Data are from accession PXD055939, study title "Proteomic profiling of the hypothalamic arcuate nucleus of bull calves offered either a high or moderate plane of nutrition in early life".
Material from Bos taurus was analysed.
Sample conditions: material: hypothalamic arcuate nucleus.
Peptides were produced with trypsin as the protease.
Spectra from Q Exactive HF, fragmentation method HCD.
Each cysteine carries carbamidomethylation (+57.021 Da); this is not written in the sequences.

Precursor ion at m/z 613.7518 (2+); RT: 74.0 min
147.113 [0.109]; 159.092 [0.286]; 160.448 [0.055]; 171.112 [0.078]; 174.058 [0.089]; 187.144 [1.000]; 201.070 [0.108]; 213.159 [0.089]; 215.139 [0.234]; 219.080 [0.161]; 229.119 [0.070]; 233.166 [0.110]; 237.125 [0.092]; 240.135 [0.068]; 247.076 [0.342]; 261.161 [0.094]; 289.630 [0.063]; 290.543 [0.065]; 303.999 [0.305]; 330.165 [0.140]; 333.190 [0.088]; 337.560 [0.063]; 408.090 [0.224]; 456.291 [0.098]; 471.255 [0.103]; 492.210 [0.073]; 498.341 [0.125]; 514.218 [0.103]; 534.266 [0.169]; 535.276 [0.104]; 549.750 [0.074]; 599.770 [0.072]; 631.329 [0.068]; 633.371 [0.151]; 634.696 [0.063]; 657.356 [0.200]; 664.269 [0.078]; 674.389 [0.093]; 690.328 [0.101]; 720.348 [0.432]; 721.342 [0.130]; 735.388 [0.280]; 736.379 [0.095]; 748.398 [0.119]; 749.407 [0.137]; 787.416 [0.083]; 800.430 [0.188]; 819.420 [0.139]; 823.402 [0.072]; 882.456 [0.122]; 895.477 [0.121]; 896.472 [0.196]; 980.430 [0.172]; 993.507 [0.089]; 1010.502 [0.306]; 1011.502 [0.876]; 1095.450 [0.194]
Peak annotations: none
Sequences that fit: unidentified